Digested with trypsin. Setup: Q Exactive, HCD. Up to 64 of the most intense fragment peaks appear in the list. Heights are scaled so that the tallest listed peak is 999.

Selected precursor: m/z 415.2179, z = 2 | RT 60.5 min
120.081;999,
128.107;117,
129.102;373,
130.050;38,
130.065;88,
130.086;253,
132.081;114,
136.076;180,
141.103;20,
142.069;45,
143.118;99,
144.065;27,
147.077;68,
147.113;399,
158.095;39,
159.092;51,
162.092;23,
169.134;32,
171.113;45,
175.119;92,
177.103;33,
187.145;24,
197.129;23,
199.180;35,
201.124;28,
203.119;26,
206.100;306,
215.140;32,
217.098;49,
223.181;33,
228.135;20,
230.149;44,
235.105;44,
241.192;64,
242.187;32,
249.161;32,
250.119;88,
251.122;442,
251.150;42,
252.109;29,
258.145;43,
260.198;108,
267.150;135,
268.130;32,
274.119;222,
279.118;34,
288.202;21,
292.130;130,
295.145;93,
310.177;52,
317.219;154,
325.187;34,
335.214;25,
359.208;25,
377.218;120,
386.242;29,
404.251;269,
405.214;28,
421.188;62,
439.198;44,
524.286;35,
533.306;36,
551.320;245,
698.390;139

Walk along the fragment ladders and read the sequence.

With a charge of 2+, the precursor at m/z 415.2179 amounts to 828.421 Da as a neutral molecule.

y series read C-terminus first; origin at water plus a proton (19.018):
y1 147.113: +128.095 = K
y2 260.198: +113.085 = L/I
y3 317.219: +57.021 = G
y4 404.251: +87.032 = S
y5 551.320: +147.069 = F
y6 698.390: +147.070 = F
MH+ exceeds the last y ion by 131.04, corresponding to M

Matched peptide: MFFSGIK. Calculated mass: 828.420 Da. Note that the steps do not separate L from I.

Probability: 99%
Annotation:
120.081 Imm-F
129.102 y1-H2O
130.086 y1-NH3
143.118 GI-CO internal
147.113 y1
171.113 GI internal
242.187 y2-H2O
251.122 a2
258.145 SGI internal
260.198 y2
267.150 FF-CO internal
274.119 FSG-H2O internal
279.118 b2
292.130 FSG internal
295.145 FF internal
317.219 y3
386.242 y4-H2O
404.251 y4
405.214 FSGI internal
439.198 FFSG internal
533.306 y5-H2O
551.320 y5
698.390 y6